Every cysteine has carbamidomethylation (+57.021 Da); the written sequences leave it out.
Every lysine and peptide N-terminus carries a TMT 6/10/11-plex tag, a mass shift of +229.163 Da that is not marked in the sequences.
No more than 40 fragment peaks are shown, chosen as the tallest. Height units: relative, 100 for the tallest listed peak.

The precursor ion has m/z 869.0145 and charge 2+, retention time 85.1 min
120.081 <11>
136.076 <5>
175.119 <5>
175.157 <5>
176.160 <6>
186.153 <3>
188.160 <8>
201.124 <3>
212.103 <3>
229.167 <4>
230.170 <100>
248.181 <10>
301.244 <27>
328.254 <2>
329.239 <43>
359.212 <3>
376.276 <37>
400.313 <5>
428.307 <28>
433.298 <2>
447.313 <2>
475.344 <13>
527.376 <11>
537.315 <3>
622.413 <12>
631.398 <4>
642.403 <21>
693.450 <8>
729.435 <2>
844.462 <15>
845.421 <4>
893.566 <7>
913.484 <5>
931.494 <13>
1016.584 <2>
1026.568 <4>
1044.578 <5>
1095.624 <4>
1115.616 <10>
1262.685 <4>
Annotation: y1+ +K (376.276), y2+ +V (475.344), y3+ +F (622.413), y4+ +A (693.450), y6+ +SL (893.566), y8+ +SD (1095.624), b1+ +V (329.239), b2+ +V (428.307), b3+ +V (527.376), b4+ +D (642.403), b5+ +S (729.435), b6+ +D (844.462), b7+ +S (931.494), b8+ +L (1044.578), b9+ +A (1115.616), b10+ +F (1262.685), b7-H2O+ (913.484), b8-H2O+ (1026.568), a1+ (301.244), a2+ (400.313), a8+ (1016.584), internal SL (201.124), imm. F (120.081), intact tag (230.170)
Suggested sequence: VVVDSDSLAFVK (confidence 99%)
PTMs: only the fixed ones | Molecular formula: C74[13C]8H135N15[15N]2O23 | Calculated mass: 1736.0126 Da | Mass error: +1.1 ppm | Cleavages seen: 11 of 11 | Protein: Iron-sulfur cluster assembly 2 homolog, mitochondrial (Isca2, Q9DCB8) | Position in protein: 106-117 | Protein's organism: Mus musculus | Observed mass: 1736.014 Da

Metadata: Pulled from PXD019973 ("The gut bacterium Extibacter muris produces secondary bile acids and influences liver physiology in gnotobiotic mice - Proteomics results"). The sample originates from Mus musculus. Recorded for this sample: material: liver. Enzyme: trypsin. MS used: Q Exactive HF.